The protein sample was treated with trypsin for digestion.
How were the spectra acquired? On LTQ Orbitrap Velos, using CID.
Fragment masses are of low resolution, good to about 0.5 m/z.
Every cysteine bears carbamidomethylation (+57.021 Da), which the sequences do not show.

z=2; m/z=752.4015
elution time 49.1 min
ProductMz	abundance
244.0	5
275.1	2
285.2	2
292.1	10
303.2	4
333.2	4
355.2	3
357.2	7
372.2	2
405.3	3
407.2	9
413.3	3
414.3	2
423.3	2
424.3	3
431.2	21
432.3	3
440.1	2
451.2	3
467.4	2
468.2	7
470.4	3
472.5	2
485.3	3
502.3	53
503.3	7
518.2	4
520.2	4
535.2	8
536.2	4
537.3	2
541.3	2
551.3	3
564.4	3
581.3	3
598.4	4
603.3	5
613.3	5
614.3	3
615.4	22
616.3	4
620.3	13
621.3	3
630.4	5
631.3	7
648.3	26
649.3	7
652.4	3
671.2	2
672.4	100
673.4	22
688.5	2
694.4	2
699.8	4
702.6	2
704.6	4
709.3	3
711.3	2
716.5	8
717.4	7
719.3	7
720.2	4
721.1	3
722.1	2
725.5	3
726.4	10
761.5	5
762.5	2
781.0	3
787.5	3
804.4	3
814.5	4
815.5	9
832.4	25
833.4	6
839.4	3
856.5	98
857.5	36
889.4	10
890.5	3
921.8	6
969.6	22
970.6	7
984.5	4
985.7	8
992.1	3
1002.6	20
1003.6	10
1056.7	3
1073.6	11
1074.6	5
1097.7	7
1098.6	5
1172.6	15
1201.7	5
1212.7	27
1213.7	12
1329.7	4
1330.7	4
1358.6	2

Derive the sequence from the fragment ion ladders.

The precursor sits at m/z 752.4015 with charge 2+, so the neutral mass is 1502.788 Da.

Starting from water plus a proton (19.018), the y series reads from the C-terminus:
y2 303.2: +284.2 = possibly F + H, or H + M(+15.99), or K/Q + R
y3 431.2: +128.0 = K/Q
y4 502.3: +71.1 = A
y5 615.4: +113.1 = L/I
y6 672.4: +57.0 = G
y8 856.5: +184.1 = possibly A + L/I, or P + S
y9 969.6: +113.1 = L/I
y11 1212.7: +243.1 = possibly D + K/Q, or E + N, or G + W, or R + S
Remainder from the last y ion to MH+: 291.1 = possibly C(+57.02) + M, or K/Q + Y

b ions, from the N-terminus, starting at a proton (1.007):
b2 292.1: +291.1 = possibly C(+57.02) + M, or K/Q + Y
b3 407.2: +115.1 = D
b4 535.2: +128.0 = K/Q
b5 648.3: +113.1 = L/I
b7 832.4: +184.1 = possibly A + L/I, or P + S
b8 889.4: +57.0 = G
b9 1002.6: +113.2 = L/I
b10 1073.6: +71.0 = A
b11 1201.7: +128.1 = K/Q
b12 1329.7: +128.0 = K/Q
Difference between MH+ less water and the last b ion: 156.1 = R

Result: [291.1 Da]D(K/Q)L[184.1 Da]GLA(K/Q)(K/Q)R, incomplete where a mass is shown. Each L may be isoleucine.

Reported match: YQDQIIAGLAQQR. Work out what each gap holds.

YQ weighs 291.122, for the gap of 291.1.
IA weighs 184.121, for the gap of 184.1.
Total: 1502.784 Da calculated, 1502.788 Da from the precursor.

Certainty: 0.99
Peak annotations: [(672.4, "y6+"), (856.5, "y8+"), (502.3, "y4+"), (857.5, "y8+ iso1"), (1212.7, "y11+"), (648.3, "b5+"), (832.4, "b7+"), (673.4, "y6+ iso1"), (615.4, "y5+"), (969.6, "y9+"), (431.2, "y3+"), (1002.6, "b9+"), (620.3, "a5+"), (1213.7, "y11+ iso1"), (1073.6, "b10+"), (889.4, "b8+"), (1003.6, "b9+ iso1"), (292.1, "b2+"), (726.4, "y7-NH3+"), (407.2, "b3+"), (815.5, "b7-NH3+"), (535.2, "b4+"), (970.6, "y9+ iso1"), (631.3, "b5-NH3+"), (649.3, "b5+ iso1"), (503.3, "y4+ iso1"), (833.4, "b7+ iso1"), (1201.7, "b11+"), (1074.6, "b10+ iso1"), (303.2, "y2+"), (1329.7, "b12+"), (518.2, "b4-NH3+"), (1330.7, "b12+ iso1"), (814.5, "b7-H2O+"), (616.3, "y5+ iso1"), (536.2, "b4+ iso1"), (984.5, "b9-H2O+"), (890.5, "b8+ iso1"), (839.4, "y8-NH3+"), (413.3, "y3-H2O+"), (804.4, "a7+"), (432.3, "y3+ iso1"), (275.1, "b2-NH3+"), (285.2, "y2-H2O+")]